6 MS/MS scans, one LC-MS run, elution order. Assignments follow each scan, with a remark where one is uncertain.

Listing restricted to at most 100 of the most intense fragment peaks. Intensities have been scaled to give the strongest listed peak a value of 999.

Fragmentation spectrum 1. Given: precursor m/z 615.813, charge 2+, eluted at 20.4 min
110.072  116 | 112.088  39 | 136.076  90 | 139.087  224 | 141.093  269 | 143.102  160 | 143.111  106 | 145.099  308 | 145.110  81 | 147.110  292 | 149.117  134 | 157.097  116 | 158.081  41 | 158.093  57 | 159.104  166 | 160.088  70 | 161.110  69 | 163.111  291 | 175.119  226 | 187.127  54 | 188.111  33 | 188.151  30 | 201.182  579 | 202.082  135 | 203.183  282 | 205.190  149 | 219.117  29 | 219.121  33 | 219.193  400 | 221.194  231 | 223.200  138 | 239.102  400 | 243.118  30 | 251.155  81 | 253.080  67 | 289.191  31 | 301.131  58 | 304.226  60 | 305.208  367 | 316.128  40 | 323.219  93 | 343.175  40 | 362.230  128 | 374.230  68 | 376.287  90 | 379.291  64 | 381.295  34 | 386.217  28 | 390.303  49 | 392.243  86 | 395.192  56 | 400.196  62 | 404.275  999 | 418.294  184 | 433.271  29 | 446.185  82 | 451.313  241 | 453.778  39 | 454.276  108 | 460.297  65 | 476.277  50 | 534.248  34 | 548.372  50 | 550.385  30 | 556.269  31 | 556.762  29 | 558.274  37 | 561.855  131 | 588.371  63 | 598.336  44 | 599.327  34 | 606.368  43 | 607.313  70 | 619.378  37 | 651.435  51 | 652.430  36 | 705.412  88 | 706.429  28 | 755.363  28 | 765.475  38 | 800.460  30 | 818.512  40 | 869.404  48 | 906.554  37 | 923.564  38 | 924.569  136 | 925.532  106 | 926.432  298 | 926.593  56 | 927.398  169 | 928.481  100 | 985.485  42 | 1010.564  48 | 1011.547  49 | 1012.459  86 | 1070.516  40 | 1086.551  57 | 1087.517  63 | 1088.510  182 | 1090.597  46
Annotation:
ion	m/z
y1	175.119
y6	755.363
y7	869.404
b1	362.230
b2	476.277
b3	607.313
b6	985.485
y1-NH3	158.093
y3-NH3	343.175
imm R-NH3	112.088
imm Y	136.076
Interpretation: [iTRAQ8plex]-GNMTYNAR
Match confidence: 45%

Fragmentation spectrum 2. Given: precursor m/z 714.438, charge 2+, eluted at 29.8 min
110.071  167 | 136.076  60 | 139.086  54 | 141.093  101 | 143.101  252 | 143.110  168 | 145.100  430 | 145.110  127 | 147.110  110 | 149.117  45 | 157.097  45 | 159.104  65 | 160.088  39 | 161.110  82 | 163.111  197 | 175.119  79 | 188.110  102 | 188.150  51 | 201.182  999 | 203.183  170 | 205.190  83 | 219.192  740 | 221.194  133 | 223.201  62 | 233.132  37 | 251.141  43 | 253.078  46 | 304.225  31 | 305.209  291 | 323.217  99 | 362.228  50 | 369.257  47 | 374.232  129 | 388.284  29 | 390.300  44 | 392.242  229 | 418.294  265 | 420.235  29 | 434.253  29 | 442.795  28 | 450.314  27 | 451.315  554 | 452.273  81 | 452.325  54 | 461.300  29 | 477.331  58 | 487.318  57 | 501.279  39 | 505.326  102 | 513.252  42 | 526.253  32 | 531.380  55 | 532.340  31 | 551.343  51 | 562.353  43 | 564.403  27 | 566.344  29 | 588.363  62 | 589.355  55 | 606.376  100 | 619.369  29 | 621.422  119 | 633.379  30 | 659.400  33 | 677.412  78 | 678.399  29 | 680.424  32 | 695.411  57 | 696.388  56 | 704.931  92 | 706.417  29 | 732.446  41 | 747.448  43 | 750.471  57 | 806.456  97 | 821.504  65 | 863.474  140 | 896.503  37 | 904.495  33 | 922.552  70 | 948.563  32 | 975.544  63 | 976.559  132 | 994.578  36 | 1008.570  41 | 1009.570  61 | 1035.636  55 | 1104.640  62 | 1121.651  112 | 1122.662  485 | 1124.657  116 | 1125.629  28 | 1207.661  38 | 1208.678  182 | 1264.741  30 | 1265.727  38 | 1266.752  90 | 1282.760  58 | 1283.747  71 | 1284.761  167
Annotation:
ion	m/z
y1	451.315
y2	564.403
y3	621.422
y4	750.471
y5	821.504
y6	922.552
y7	1035.636
b1	392.242
b2	505.326
b3	606.376
b4	677.412
b5	806.456
b6	863.474
b7	976.559
y4-H2O	732.446
b2-H2O	487.318
b3-H2O	588.363
b4-H2O	659.400
a2	477.331
a7	948.563
precursor-H2O++	704.931
Interpretation: [iTRAQ8plex]-SLTAEGIK[iTRAQ8plex] via the M+1 peak
Match confidence: 99%
Molecular formula: C49[13C]14H111N15[15N]2O19
Explained intensity: 21%
Bonds covered: 7 of 7
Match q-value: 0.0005

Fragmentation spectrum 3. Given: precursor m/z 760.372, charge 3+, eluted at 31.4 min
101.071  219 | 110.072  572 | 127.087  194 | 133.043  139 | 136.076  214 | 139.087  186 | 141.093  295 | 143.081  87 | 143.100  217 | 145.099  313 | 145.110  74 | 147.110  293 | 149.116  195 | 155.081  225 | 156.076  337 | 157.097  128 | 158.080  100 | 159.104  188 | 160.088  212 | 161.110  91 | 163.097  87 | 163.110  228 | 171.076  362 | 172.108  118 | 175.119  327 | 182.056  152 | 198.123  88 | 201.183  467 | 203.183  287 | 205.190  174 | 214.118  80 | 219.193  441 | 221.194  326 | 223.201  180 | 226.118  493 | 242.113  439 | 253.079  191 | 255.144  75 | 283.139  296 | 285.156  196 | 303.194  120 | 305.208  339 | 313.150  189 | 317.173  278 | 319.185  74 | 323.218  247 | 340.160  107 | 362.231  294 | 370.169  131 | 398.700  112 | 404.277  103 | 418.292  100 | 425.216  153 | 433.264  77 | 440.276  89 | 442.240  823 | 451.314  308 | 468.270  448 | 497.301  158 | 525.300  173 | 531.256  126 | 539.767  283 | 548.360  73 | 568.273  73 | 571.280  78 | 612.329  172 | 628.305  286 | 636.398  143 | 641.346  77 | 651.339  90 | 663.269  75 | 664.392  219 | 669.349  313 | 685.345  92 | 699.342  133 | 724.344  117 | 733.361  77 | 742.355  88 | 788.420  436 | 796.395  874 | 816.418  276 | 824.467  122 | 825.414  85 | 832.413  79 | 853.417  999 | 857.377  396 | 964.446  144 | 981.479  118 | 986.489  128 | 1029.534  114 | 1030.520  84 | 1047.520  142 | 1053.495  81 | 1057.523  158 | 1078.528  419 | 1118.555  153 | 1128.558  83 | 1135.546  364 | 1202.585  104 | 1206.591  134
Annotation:
ion	m/z
y1	175.119
y4	442.240
y5	571.280
y6	628.305
y7	699.342
y8	796.395
y8++	398.700
y9	853.417
y10	981.479
b1	362.231
b2	525.300
b3	612.329
b4	669.349
b5	816.418
b7	986.489
b8	1057.523
b9	1128.558
y2-NH3	255.144
y4-NH3	425.216
y10-NH3	964.446
b4-H2O	651.339
a2	497.301
a5	788.420
a8	1029.534
int GPA	226.118
int P[Oxidation]GA	242.113
int QGP	283.139
int P[Oxidation]GAA	313.150
int AGP[Oxidation]Q	370.169
imm Q	101.071
imm Y	136.076
Interpretation: [iTRAQ8plex]-GYSGFP[Oxidation]GAAGP[Oxidation]QGPAGEP[Oxidation]GPR
Match confidence: 70%

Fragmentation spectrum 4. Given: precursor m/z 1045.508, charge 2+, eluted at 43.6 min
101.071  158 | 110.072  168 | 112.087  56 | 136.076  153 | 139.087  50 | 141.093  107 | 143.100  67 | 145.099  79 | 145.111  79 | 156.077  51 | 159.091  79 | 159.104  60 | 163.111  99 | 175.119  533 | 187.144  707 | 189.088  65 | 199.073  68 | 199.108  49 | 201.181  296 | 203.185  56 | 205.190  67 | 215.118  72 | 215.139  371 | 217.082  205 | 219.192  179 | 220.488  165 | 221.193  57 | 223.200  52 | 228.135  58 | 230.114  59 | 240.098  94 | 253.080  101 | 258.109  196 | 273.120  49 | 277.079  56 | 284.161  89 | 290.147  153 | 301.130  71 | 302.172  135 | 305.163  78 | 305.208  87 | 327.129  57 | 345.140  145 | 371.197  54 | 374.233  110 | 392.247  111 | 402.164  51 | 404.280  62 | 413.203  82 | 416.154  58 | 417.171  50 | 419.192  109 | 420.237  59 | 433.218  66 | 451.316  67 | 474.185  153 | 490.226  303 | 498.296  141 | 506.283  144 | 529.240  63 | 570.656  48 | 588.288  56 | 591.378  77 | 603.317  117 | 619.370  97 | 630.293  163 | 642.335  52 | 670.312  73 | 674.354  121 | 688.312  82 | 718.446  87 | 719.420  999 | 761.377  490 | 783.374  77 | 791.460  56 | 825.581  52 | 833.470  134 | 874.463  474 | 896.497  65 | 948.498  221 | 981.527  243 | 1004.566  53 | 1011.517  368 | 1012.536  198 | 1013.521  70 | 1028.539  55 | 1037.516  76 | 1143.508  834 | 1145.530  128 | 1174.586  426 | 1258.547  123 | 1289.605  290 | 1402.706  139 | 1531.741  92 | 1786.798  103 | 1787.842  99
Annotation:
ion	m/z
y2	290.147
y3	419.192
y4	490.226
y5	603.317
y6	674.354
y7	761.377
y8	874.463
y9	1011.517
y10	1174.586
y11	1289.605
y12	1402.706
y13	1531.741
b2	215.139
b3	302.172
b6	688.312
y2-NH3	273.120
y3-NH3	402.164
b3-H2O	284.161
b4-H2O	413.203
b6-H2O	670.312
b7-H2O	783.374
a2	187.144
int SEQ-H2O	327.129
int SEQ	345.140
int DYH	416.154
int SEQE	474.185
int IDYH	529.240
imm Q	101.071
imm H	110.072
imm R-NH3	112.087
imm Y	136.076
Interpretation: TLSEQEIDYHLSAIAERD
Match confidence: 99%
Molecular formula: C89H140N24O34
Explained intensity: 41%
Bonds covered: 14 of 17
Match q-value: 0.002

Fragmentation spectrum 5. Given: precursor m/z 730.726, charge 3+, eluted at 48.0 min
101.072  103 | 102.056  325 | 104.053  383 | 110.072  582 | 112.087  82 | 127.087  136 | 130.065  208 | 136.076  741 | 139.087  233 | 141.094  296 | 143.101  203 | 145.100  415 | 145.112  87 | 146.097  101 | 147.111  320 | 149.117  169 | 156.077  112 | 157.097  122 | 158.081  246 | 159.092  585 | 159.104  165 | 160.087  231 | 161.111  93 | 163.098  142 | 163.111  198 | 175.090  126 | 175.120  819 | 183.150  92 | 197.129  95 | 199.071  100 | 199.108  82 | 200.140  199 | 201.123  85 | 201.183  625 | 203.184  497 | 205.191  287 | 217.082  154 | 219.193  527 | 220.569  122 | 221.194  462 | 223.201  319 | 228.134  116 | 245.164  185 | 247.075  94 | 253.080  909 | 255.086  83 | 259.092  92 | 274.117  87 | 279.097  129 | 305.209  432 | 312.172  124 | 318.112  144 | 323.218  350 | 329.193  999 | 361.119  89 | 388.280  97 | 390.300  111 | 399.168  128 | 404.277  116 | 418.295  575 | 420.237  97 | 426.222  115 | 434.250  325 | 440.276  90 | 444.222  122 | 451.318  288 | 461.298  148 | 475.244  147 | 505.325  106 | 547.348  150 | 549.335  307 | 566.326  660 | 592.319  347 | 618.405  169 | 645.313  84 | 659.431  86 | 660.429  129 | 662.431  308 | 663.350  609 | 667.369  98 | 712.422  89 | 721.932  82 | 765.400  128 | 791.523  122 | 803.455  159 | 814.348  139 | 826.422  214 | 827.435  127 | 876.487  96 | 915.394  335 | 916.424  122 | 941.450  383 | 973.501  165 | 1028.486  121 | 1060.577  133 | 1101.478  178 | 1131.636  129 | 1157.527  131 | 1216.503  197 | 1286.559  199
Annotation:
ion	m/z
y4	791.523
b1	434.250
b3	592.319
b4	663.350
b5	826.422
b6	941.450
b7	1028.486
b8	1157.527
b9	1286.559
b12++	973.501
imm E	102.056
imm Y	136.076
tag ion	305.209
Interpretation: [iTRAQ8plex]-ESAAYDSEEIK[iTRAQ8plex]NIL
Match confidence: 90%
Molecular formula: C82[13C]14H156N22[15N]2O33
Explained intensity: 18%
Bonds covered: 10 of 13
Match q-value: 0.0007

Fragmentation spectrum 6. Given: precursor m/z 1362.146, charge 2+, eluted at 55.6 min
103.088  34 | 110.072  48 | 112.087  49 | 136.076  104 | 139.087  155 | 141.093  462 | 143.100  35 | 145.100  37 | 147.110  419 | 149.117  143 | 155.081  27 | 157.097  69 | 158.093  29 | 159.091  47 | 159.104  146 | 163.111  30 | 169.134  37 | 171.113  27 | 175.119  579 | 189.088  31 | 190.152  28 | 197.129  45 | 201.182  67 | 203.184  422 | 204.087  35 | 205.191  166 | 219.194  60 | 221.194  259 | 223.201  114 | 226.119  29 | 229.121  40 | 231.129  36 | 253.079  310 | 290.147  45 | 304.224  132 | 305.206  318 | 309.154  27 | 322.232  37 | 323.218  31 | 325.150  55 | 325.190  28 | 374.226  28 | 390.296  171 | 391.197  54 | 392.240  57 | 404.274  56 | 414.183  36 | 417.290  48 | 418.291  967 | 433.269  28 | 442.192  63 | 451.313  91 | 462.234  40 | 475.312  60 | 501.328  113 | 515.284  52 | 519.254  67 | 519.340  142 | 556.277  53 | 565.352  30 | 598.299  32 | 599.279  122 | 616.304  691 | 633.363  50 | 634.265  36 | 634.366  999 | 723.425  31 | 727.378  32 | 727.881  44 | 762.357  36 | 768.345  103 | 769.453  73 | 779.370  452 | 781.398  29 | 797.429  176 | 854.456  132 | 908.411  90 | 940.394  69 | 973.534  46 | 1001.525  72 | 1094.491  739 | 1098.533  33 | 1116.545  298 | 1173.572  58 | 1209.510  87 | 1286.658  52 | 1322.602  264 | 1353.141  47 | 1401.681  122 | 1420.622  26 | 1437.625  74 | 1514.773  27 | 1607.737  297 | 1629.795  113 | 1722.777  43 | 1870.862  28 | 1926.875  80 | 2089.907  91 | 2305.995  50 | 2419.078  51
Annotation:
ion	m/z
y1	175.119
y2	290.147
y3	391.197
y4	462.234
y5	519.254
y6	616.304
y7	779.370
y8	908.411
y9	1094.491
y10	1209.510
y11	1322.602
y12	1437.625
y14	1607.737
y15	1722.777
y17	1926.875
y18	2089.907
y20	2305.995
b1	418.291
b2	519.340
b3	634.366
b4	797.429
b5	854.456
b6	1001.525
b7	1116.545
b8	1173.572
b9	1286.658
b10	1401.681
b11	1514.773
b12	1629.795
y1-NH3	158.093
y6-H2O	598.299
y6-NH3	599.279
y12-NH3	1420.622
b2-H2O	501.328
b7-H2O	1098.533
a1	390.296
a6	973.534
precursor-H2O++	1353.141
int PG	155.081
int GL	171.113
int PGA	226.119
int PGATD	442.192
imm R-NH3	112.087
imm Y	136.076
imm W	159.091
Interpretation: [iTRAQ8plex]-LTDYGFDGLDLDWEYPGATDR
Match confidence: 99%
Molecular formula: C116[13C]7H175N28[15N]O41
Explained intensity: 61%
Bonds covered: 20 of 20
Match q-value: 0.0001

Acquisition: Species sampled: Penaeus vannamei. Sample details: material: hepatopancreas; treatment: white spot syndrome virus infection; time: 12 h post infection. Cleaved with trypsin. Instrument = Q Exactive HF.